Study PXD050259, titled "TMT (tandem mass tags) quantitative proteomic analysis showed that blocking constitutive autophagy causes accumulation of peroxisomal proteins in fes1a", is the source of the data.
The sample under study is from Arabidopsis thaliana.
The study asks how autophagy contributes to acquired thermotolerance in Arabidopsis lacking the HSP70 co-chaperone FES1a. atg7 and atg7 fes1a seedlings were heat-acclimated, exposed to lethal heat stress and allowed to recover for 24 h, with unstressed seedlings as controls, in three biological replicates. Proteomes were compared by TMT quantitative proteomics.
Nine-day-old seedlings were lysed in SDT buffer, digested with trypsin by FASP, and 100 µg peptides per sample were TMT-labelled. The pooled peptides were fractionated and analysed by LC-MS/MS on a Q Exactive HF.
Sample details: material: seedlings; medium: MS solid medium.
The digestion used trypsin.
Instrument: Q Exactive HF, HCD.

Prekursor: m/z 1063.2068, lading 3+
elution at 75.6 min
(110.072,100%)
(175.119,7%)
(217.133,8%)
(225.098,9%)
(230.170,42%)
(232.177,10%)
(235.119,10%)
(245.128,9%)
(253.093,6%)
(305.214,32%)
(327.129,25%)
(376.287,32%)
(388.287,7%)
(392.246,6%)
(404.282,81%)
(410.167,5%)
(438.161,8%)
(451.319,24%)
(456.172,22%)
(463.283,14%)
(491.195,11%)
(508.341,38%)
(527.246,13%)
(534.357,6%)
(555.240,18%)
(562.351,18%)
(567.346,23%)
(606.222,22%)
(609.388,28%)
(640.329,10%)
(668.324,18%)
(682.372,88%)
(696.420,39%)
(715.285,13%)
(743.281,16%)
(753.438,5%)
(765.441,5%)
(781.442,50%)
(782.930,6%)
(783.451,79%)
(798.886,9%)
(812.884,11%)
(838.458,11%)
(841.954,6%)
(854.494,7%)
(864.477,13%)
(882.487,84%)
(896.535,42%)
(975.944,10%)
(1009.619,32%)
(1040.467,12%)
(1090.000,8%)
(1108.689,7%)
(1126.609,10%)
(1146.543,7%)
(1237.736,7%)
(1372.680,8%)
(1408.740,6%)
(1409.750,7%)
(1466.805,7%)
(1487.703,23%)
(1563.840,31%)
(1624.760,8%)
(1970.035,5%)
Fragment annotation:
y1 451.319
y2 508.341
y3 609.388
y4 696.420
y5 783.451
y6 896.535
y7 1009.619
y8 1108.689
y9 1237.736
y12 1466.805
y13 1563.840
b1 404.282
b2 567.346
b3 682.372
b4 781.442
b5 882.487
b7 1126.609
b9 1372.680
b10 1487.703
b11 1624.760
b11++ 812.884
b15++ 975.944
b16++ 1040.467
b17++ 1090.000
b18++ 1146.543
y5-H2O 765.441
y14-H2O++ 841.954
b5-H2O 864.477
a1 376.287
a5 854.494
int(PF-CO) 217.133
int(DH-CO) 225.098
int(HP) 235.119
int(PF) 245.128
int(DH) 253.093
int(PGGD) 327.129
int(PGGDE) 456.172
int(PFMD) 491.195
int(PGGDEV) 555.240
int(PFMDD) 606.222
int(PFMDDH) 743.281
H immonium 110.072
whole tag 305.214
Best hit: [+304.2071]-VYDVTPFMDDHPGGDEVLLSSTGK[+304.2071] - 99%
Mods: a TMTpro tag on the N-terminus and a TMTpro tag on K24
Theoretical neutral mass: 3186.6040 Da
Share of listed intensity explained: 83%
Bonds covered: 19 of 23
Protein: Cytochrome b5 isoform E (CYTB5-E, Q42342)
Stretches of unproven order: P6-F7, M8-D9, G13-D15